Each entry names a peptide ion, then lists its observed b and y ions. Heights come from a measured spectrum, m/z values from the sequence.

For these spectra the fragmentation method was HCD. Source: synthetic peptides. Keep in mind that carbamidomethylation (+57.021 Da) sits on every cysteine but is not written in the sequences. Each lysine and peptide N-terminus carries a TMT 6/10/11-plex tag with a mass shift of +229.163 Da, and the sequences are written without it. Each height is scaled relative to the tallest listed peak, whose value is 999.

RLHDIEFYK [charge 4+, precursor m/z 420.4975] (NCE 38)
251.152 50 b4+++
270.173 10 y2++
318.711 60 b3++
376.224 999 b4++
376.276 639 y1
386.271 20 b1
432.766 150 b5++
497.288 440 b6++
539.339 190 y2
570.822 30 b7++
686.407 20 y3
751.441 20 b4
993.568 20 b6

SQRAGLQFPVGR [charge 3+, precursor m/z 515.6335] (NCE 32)
175.119 400 y1
214.634 80 y4++
232.140 60 y2
288.169 50 y5++
301.185 160 b3++
317.202 40 b1
331.209 60 y3
365.214 40 b5++
421.756 50 b6++
428.262 679 y4
445.261 90 b2
485.785 589 b7++
559.319 999 b8++
575.330 529 y5
607.846 320 b9++
614.849 60 y11++
657.380 539 b10++
685.891 589 b11++
703.389 340 y6
816.473 70 y7
873.494 230 y8
944.531 230 y9
970.563 60 b7
1100.632 30 y10
1117.632 60 b8

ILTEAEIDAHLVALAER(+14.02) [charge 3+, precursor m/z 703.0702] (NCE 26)
189.135 130 y1
318.177 40 y2
343.254 40 b1
389.214 90 y3
461.777 370 y8++
497.296 450 y9++
502.298 150 y4
554.809 130 y10++
573.336 400 y5
611.351 200 y11++
661.861 999 b10++
672.404 889 y6
686.429 120 b4
718.403 979 b11++
757.466 120 b5
767.938 480 b12++
785.488 519 y7
803.456 210 b13++
859.998 40 b14++
886.508 300 b6
922.547 180 y8
960.038 90 b16++
993.584 40 y9
999.592 40 b7
1108.611 70 y10
1114.619 260 b8
1185.656 260 b9

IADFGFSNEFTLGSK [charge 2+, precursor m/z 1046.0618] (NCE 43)
343.254 460 b1
376.276 210 y1
414.291 190 b2
463.308 150 y2
520.329 330 y3
529.318 999 b3
633.413 150 y4
676.387 160 b4
733.408 220 b5
734.461 130 y5
880.477 110 b6
881.529 90 y6
967.509 40 b7
1010.572 20 y7
1081.552 70 b8
1210.594 80 b9
1357.663 20 b10

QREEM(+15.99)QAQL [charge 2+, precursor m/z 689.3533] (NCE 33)
132.102 21 y1
260.160 124 y2
331.198 41 y3
358.229 62 b1
386.711 103 b4++
460.229 93 b5++
514.330 21 b2
524.258 237 b6++
559.777 371 b7++
606.292 21 y5
623.806 999 b8++
643.372 51 b3
772.415 93 b4
919.451 21 b5
1047.509 51 b6
1118.546 124 b7

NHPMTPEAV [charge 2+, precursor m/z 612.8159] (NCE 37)
118.086 60 y1
189.123 60 y2
318.166 20 y3
344.213 200 b1
355.186 140 b4++
405.710 160 b5++
415.219 230 y4
454.237 20 b6++
481.272 999 b2
516.266 40 y5
518.758 130 b7++
554.276 30 b8++
578.325 60 b3
709.365 260 b4
810.413 150 b5
1036.508 20 b7

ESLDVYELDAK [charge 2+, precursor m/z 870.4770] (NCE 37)
359.213 300 b1
376.276 250 y1
446.245 250 b2
447.313 869 y2
559.329 120 b3
562.340 180 y3
674.356 999 b4
773.424 310 b5
804.466 110 y5
936.488 170 b6
967.530 160 y6
1065.530 220 b7
1178.614 50 b8
1181.625 60 y8
1293.641 200 b9
1364.678 40 b10
1381.741 40 y10